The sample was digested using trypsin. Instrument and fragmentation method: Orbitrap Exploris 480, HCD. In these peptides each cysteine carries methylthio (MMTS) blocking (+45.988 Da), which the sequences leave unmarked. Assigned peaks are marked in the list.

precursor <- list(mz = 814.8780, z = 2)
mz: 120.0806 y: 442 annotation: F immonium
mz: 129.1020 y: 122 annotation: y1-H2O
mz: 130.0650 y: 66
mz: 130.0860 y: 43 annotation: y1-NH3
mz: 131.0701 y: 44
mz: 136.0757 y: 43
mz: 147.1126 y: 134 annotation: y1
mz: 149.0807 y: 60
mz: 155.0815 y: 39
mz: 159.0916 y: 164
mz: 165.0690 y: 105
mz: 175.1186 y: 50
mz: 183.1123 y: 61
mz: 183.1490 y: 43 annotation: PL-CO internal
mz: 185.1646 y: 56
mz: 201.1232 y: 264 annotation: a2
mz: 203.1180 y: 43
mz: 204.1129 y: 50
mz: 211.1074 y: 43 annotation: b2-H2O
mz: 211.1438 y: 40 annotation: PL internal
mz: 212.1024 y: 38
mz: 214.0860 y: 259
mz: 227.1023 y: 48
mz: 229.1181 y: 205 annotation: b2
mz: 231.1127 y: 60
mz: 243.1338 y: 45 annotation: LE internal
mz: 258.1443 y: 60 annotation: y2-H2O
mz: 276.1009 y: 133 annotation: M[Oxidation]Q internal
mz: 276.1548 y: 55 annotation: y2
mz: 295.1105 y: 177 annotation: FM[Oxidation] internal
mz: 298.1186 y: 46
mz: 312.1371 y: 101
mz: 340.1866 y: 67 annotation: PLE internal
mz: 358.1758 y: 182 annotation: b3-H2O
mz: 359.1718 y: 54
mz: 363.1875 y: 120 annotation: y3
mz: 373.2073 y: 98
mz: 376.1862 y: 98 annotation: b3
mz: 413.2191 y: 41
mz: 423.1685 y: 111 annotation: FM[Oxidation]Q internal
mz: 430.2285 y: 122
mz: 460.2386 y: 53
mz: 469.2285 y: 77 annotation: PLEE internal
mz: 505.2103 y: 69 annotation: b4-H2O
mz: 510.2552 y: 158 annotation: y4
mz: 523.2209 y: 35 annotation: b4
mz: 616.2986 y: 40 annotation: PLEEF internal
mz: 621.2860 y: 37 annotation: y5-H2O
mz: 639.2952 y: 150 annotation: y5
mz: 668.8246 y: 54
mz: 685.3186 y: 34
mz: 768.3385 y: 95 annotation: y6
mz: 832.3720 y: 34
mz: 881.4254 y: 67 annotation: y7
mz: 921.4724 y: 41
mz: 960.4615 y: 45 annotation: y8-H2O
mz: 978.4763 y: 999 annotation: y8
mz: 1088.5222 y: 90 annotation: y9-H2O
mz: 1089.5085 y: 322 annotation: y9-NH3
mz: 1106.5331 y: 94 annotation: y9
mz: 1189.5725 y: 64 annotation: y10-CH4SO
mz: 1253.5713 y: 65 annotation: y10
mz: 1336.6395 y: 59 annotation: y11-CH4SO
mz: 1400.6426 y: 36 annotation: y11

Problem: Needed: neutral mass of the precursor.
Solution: The neutral mass is 1627.741 Da, from (m/z − 1.00728) × 2.

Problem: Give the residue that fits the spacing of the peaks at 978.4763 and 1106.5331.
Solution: Difference 128.0568, in line with glutamine (Q) (residue mass 128.0586).

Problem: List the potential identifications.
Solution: {"EVFM[Oxidation]QPLEEFSEK": "99%"}

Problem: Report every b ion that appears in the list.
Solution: b2, b3 and b4.